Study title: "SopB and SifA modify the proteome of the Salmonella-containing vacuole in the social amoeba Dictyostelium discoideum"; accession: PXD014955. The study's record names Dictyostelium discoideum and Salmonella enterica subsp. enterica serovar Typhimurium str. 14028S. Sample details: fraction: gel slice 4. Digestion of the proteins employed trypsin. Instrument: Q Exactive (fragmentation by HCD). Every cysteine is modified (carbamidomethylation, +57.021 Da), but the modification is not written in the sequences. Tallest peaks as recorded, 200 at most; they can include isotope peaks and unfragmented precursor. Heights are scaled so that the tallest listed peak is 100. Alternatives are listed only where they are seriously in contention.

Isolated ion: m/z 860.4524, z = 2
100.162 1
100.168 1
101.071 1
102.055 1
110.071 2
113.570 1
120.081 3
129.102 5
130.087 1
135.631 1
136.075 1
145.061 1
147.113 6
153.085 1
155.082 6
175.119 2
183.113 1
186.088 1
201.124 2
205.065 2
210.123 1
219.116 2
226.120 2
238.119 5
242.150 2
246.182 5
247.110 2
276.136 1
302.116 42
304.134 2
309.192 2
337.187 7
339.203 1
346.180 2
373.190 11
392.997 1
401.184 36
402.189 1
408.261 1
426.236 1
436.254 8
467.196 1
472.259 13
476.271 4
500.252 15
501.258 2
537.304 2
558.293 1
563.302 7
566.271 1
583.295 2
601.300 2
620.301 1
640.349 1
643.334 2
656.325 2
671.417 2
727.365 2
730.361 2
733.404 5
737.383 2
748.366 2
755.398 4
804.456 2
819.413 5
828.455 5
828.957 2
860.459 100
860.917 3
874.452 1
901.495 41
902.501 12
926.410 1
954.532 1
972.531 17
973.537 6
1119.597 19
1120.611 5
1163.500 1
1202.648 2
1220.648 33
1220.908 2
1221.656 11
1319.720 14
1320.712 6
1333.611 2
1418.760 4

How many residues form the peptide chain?
Length: 17 residues.

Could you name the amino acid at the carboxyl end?
That is lysine (K).

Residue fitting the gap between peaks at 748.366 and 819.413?
The interval measures 71.047 and matches alanine (A), residue mass 71.037.

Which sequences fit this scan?
PGM(+15.99)VVTFAPAGLSTEVK
ID confidence: 0.99
Runners-up: none in contention

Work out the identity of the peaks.
102.055	Imm-E
120.081	Imm-F
129.102	y1-H2O+
130.087	y1-NH3+
147.113	y1+
155.082	b2+
183.113	int VT-H2O
201.124	int VT
205.065	int GM(+15.99)
219.116	int M(+15.99)V-CO
226.120	int PAG
238.119	b3-CH4SO+
242.150	int AGL
246.182	y2+
247.110	int M(+15.99)V
302.116	b3+
304.134	int GM(+15.99)V
337.187	b4-CH4SO+
339.203	int PAGL
346.180	int M(+15.99)VV
373.190	a4+
401.184	b4+
402.189	b4+ iso1
426.236	int PAGLS
436.254	b5-CH4SO+
472.259	a5+
476.271	y4+
500.252	b5+
501.258	b5+ iso1
537.304	b6-CH4SO+
563.302	y5+
583.295	b6-H2O+
601.300	b6+
730.361	b7-H2O+
733.404	y7+
748.366	b7+
804.456	y8+
819.413	b8+
828.455	prec-CH4SO++
828.957	prec-CH4SO++ iso1
901.495	y9+
902.501	y9+ iso1
954.532	y10-H2O+
972.531	y10+
973.537	y10+ iso1
1119.597	y11+
1120.611	y11+ iso1
1202.648	y12-H2O+
1220.648	y12+
1221.656	y12+ iso1
1319.720	y13+